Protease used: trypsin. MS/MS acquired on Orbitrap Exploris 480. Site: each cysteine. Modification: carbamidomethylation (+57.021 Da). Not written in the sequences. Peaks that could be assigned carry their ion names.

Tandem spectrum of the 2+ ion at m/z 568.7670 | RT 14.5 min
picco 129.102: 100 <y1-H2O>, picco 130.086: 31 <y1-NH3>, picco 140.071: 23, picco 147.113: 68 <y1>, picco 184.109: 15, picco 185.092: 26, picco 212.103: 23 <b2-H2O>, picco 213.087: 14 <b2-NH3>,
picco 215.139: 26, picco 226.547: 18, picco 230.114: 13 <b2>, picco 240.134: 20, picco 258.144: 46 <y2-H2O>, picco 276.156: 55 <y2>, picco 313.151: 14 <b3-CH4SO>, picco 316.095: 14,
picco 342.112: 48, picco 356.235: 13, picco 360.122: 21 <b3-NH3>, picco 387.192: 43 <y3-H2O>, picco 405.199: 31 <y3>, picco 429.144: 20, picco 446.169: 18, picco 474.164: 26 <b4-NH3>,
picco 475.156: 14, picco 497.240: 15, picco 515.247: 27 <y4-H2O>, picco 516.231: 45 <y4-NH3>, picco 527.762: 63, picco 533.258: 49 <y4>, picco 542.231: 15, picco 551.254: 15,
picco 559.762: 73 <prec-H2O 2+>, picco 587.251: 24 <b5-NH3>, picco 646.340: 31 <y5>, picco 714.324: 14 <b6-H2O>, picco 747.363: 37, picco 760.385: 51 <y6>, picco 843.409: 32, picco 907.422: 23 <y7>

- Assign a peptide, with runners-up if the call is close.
  1. QTM[Oxidation]NIQEEK, probability 99%

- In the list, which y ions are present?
  y1, y2, y3, y4, y5, y6 and y7.

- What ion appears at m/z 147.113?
  Ion y1 is the peak at m/z 147.113: the last residue (K), charge 1+.